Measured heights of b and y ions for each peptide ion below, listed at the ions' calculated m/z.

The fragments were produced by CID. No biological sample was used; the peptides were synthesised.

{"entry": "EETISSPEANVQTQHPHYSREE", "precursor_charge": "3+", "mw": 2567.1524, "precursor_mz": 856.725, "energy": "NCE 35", "mass_to_charge": [259.092, 342.153, 360.140, 433.204, 459.209, 473.224, 520.236, 527.739, 560.256, 591.768, 642.292, 647.288, 683.299, 706.321, 744.341, 755.855, 812.877, 820.358, 848.395, 873.384, 917.411, 943.437, 944.421, 1024.969, 1054.470, 1058.464, 1068.485, 1105.017, 1157.532, 1182.529, 1220.062, 1283.576, 1285.591, 1386.638, 1411.635, 1510.703, 1514.697, 1695.783], "abundance": [5, 49, 10, 4, 13, 11, 5, 13, 8, 3, 33, 12, 6, 23, 1, 11, 55, 4, 40, 1, 18, 2, 5, 1, 3, 2, 1, 100, 5, 1, 2, 2, 2, 1, 1, 1, 2, 1], "label": ["b2", "y5++", "b3", "y3", "y7++", "b4", "y4", "y8++", "b5", "y9++", "y10++", "b6", "y5", "y11++", "b7", "y12++", "y13++", "y6", "y14++", "b8", "y7", "b17++", "b9", "b18++", "y8", "b10", "b19++", "y19++", "b11", "y9", "y21++", "y10", "b12", "b13", "y11", "y12", "b14", "y14"]}

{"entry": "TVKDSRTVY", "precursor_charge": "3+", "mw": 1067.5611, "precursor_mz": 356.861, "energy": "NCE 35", "mass_to_charge": [165.113, 182.081, 201.123, 266.142, 269.653, 281.150, 313.169, 329.218, 382.197, 394.717, 434.730, 444.245, 444.251, 484.264, 531.277, 538.298, 625.330, 687.378, 740.357, 788.426], "abundance": [11, 30, 12, 1, 1, 1, 1, 1, 1, 3, 18, 100, 100, 7, 1, 1, 1, 17, 1, 1], "label": ["b3++", "y1", "b2", "b5++", "y4++", "y2", "y5++", "b3", "y3", "b7++", "y7++", "b4", "b8++", "y8++", "b5", "y4", "y5", "b6", "y6", "b7"]}

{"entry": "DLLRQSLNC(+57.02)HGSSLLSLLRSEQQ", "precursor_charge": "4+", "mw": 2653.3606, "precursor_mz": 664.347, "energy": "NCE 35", "mass_to_charge": [229.118, 275.135, 324.159, 342.202, 357.201, 380.701, 404.178, 413.208, 432.216, 437.243, 461.226, 470.764, 480.759, 490.237, 491.210, 498.303, 527.932, 537.301, 550.779, 565.626, 572.290, 594.637, 610.304, 619.309, 626.362, 632.332, 637.359, 647.311, 670.026, 677.009, 691.336, 709.386, 713.394, 734.852, 751.071, 760.395, 771.729, 777.915, 791.394, 809.424, 826.478, 847.936, 873.479, 891.452, 914.952, 947.994, 960.511, 971.494, 1004.536, 1073.595, 1100.552, 1190.624, 1213.632, 1237.611, 1254.653, 1294.632, 1360.743, 1381.664], "abundance": [3, 12, 1, 1, 1, 5, 3, 1, 1, 9, 1, 3, 9, 2, 23, 1, 4, 3, 4, 5, 3, 14, 7, 8, 100, 18, 20, 65, 5, 3, 4, 3, 2, 5, 69, 67, 2, 3, 69, 4, 4, 90, 17, 89, 7, 80, 10, 1, 3, 1, 1, 3, 1, 1, 1, 1, 1, 1], "label": ["b2", "y2", "y5++", "b3", "b6++", "y6++", "y3", "b10+++", "b11+++", "y7++", "b12+++", "b8++", "y8++", "b13+++", "y4", "b4", "b14+++", "y9++", "b9++", "b15+++", "y15+++", "b16+++", "y16+++", "b10++", "b5", "b17+++", "y11++", "y5", "b18+++", "y18+++", "b12++", "y13++", "b6", "b13++", "b20+++", "y6", "y20+++", "y14++", "b14++", "y21+++", "b7", "b15++", "y7", "b16++", "y16++", "b17++", "y8", "y17++", "b18++", "y9", "b9", "b21++", "y21++", "b10", "b22++", "b11", "y12", "b12"]}

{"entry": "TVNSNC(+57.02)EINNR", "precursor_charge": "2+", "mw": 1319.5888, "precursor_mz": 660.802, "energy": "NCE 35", "mass_to_charge": [201.123, 289.162, 315.166, 323.169, 402.198, 403.185, 403.205, 460.206, 503.722, 516.241, 516.289, 560.744, 610.278, 645.331, 676.272, 805.315, 805.362, 918.399, 919.405, 1006.437, 1032.442, 1120.480, 1146.484], "abundance": [3, 3, 3, 1, 2, 21, 21, 2, 3, 14, 14, 100, 4, 13, 1, 19, 19, 5, 16, 15, 1, 20, 1], "label": ["b2", "y2", "b3", "y5++", "b4", "y6++", "y3", "y7++", "y8++", "b5", "y4", "y9++", "y10++", "y5", "b6", "b7", "y6", "b8", "y7", "y8", "b9", "y9", "b10"]}

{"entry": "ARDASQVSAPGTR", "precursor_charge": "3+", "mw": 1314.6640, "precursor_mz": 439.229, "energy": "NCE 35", "mass_to_charge": [167.098, 172.090, 175.119, 215.624, 228.146, 251.124, 251.143, 276.167, 294.659, 315.154, 333.188, 343.172, 344.193, 364.688, 408.204, 408.222, 414.210, 430.241, 443.723, 487.257, 492.249, 501.242, 501.278, 520.760, 544.770, 571.283, 588.310, 622.821, 629.300, 687.378, 728.369, 815.401, 815.437, 886.438], "abundance": [1, 1, 1, 28, 1, 7, 7, 1, 8, 6, 4, 1, 6, 38, 59, 59, 2, 100, 1, 1, 3, 40, 40, 5, 1, 2, 37, 1, 10, 4, 7, 3, 3, 8], "label": ["y3++", "b3++", "y1", "y4++", "b2", "b5++", "y5++", "y2", "y6++", "b6++", "y3", "b3", "y7++", "b7++", "b8++", "y8++", "b4", "y4", "b9++", "y10++", "b10++", "b5", "y5", "b11++", "y11++", "b12++", "y6", "y12++", "b6", "y7", "b7", "b8", "y8", "b9"]}

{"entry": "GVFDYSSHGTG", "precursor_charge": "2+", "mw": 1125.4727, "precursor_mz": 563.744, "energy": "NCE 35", "mass_to_charge": [177.087, 234.108, 273.119, 304.166, 354.651, 371.167, 412.164, 419.193, 447.193, 458.199, 475.704, 485.699, 526.228, 535.233, 545.231, 582.256, 669.288, 708.295, 756.320, 823.322, 893.379, 950.400, 970.390, 1051.448], "abundance": [1, 1, 1, 7, 1, 6, 4, 14, 1, 17, 1, 100, 52, 6, 54, 18, 14, 34, 5, 34, 4, 2, 47, 1], "label": ["y2", "y3", "y6++", "b3", "y7++", "y4", "y8++", "b4", "b8++", "y5", "b9++", "y9++", "b10++", "y10++", "y6", "b5", "b6", "y7", "b7", "y8", "b8", "b9", "y9", "b10"]}

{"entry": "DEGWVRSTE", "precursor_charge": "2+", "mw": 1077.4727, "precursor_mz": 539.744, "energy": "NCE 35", "mass_to_charge": [148.060, 245.077, 246.624, 249.108, 296.158, 302.098, 336.140, 372.177, 389.198, 415.693, 417.709, 466.217, 482.230, 488.178, 492.241, 587.246, 591.310, 743.347, 777.389, 830.379, 834.410, 931.427, 963.453], "abundance": [1, 21, 2, 4, 1, 13, 3, 1, 2, 1, 8, 10, 4, 43, 47, 20, 100, 13, 13, 7, 62, 24, 1], "label": ["y1", "b2", "y4++", "y2", "y5++", "b3", "y3", "b6++", "y6++", "b7++", "y7++", "b8++", "y8++", "b4", "y4", "b5", "y5", "b6", "y6", "b7", "y7", "b8", "y8"]}